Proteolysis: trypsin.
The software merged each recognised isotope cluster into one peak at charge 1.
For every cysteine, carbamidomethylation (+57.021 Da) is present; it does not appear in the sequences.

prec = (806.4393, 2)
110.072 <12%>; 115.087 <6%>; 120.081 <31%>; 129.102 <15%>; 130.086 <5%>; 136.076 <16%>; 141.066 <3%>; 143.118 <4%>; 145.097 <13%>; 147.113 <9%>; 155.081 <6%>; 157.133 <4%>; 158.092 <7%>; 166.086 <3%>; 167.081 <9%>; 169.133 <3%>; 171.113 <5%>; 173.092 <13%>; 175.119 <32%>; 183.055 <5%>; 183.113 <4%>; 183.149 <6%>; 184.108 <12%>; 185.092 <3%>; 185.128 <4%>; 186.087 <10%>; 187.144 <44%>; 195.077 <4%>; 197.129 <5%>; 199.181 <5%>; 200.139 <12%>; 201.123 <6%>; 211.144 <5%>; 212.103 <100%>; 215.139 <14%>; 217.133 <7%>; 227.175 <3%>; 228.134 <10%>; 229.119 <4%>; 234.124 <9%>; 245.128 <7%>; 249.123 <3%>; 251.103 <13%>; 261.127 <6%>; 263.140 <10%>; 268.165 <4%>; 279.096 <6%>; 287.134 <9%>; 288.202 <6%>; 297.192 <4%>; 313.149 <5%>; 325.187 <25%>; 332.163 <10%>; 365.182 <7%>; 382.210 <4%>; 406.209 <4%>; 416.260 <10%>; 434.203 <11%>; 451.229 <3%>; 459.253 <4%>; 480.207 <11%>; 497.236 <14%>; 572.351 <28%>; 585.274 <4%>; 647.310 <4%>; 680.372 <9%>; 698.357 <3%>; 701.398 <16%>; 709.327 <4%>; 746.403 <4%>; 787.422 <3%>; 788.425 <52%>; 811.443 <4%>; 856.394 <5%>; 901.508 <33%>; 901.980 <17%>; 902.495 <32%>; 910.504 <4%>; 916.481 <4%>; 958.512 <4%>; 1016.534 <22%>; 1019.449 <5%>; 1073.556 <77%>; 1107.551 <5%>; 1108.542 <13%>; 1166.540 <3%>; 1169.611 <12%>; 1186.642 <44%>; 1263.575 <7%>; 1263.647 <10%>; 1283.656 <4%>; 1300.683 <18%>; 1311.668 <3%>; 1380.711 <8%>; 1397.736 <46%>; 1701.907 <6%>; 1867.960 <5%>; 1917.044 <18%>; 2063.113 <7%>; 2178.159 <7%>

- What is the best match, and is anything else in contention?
  * TLPNLGDLSEGVQIR (prob. 99%)

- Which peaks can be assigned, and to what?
  int(PN) = 212.103 | y10 = 1073.556 | y7 = 788.425 | y13 = 1397.736 | y11 = 1186.642 | a2 = 187.144 | y8 = 901.508 | y1 = 175.119 | y5 = 572.351 | int(LPN) = 325.187 | y9 = 1016.534 | y12 = 1300.683 | y6 = 701.398 | int(PNLGD) = 497.236 | b2 = 215.139 | y11-NH3 = 1169.611 | int(NL-CO) = 200.139 | int(PN-CO) = 184.108 | y3 = 416.260 | int(NL) = 228.134 | y13-NH3 = 1380.711 | y1-NH3 = 158.092 | y2 = 288.202 | int(LS) = 201.123 | int(LP-CO) = 183.149 | b2-H2O = 197.129 | int(LG) = 171.113 | int(LP) = 211.144 | int(LS-H2O) = 183.113 | int(PNLG) = 382.210 | int(LG-CO) = 143.118 | y12-NH3 = 1283.656 | int(DL) = 229.119

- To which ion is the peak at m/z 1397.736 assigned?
  m/z 1397.736 corresponds to y13, i.e. the last 13 residues (PNLGDLSEGVQIR), charge 1+.

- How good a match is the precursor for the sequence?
  Theoretical m/z 806.4387; mass error +0.8 ppm.

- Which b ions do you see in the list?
  b2.

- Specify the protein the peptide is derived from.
  SFRICE_023975 (SFRICE_023975, A0A2H1X2Z1, Spodoptera frugiperda), residues 99 to 113 (shared; other genes: 2).